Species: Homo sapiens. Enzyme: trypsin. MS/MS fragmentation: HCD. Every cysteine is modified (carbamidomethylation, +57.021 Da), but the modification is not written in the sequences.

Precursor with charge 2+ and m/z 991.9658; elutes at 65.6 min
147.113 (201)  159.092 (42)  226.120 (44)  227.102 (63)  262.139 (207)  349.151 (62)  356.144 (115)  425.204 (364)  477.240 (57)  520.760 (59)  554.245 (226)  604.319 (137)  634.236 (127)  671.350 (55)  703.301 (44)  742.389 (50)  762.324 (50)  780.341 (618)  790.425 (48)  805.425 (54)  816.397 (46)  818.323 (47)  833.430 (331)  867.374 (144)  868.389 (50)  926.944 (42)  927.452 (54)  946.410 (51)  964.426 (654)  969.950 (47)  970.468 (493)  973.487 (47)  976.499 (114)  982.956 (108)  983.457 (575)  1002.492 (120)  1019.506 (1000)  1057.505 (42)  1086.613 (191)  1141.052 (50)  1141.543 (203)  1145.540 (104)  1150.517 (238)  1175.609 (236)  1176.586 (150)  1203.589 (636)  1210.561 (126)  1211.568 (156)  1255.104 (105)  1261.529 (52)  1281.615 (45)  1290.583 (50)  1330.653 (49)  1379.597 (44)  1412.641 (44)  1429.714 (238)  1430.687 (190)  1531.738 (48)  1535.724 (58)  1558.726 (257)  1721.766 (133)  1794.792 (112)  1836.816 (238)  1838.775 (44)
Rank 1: [+43.0058]-SAFVRTQWPSPEEYDK [firm, 99%]
Formula: C89H127N23O29; Precursor error: +0.0 ppm; Explained intensity: 62%; Backbone bonds with an ion: 12 of 15; Species: Homo sapiens; Measured neutral mass: 1981.917 Da; Residues whose order the peaks leave open: A2-F3, T6-Q7, P11-E12
Identified fragments:
  147.113 y1
  159.092 W immonium
  227.102 int. PE
  262.139 y2
  349.151 b3
  356.144 int. PEE
  425.204 y3
  554.245 y4
  604.319 b5
  634.236 int. PEEYD
  762.324 y6-H2O
  780.341 y6
  816.397 b7-NH3
  833.430 b7
  867.374 y7
  926.944 y15²⁺
  927.452 y15²⁺+i
  946.410 y8-H2O
  964.426 y8
  982.956 prec-H2O²⁺
  983.457 prec-NH3²⁺
  1019.506 b8
  1203.589 b10
  1261.529 y10-NH3
  1535.724 y12
  1558.726 b13
  1836.816 b15